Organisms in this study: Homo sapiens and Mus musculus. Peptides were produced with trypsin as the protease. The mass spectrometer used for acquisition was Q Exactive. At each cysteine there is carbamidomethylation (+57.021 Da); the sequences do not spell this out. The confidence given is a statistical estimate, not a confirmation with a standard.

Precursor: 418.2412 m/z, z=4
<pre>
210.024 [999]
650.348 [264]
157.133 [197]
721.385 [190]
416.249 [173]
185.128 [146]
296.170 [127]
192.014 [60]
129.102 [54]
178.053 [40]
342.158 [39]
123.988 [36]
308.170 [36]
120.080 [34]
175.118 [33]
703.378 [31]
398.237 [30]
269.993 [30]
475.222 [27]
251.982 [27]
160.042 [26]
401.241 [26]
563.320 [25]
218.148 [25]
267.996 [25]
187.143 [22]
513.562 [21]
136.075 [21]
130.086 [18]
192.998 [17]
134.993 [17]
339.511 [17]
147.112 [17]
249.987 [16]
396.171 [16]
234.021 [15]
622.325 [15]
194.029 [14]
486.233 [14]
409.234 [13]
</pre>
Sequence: no confident match